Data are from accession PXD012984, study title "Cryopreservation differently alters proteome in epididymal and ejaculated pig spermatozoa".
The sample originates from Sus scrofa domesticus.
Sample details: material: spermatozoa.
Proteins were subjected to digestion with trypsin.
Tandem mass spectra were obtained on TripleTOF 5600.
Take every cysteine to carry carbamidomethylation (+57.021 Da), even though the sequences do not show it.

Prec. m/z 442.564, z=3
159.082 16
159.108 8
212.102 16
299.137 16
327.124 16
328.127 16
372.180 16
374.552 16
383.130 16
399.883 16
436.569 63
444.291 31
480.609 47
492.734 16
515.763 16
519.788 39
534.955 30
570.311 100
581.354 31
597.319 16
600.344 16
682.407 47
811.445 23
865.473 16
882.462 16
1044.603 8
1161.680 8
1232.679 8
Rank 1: DATGVAETHAVVR, 99%
PTMs: none
Formula: C55H92N18O20
Matched intensity: 56%
Measured neutral mass: 1324.670 Da
Interpreted peaks: y(4) = 444.29, y(5) = 581.35, y(6) = 682.41, y(7) = 811.45, y(8) = 882.46, y(10)^2+ = 519.79, y(11)^2+ = 570.31, y(12)-NH3^2+ = 597.32, b(4)-H2O = 327.12, precursor-H2O^3+ = 436.57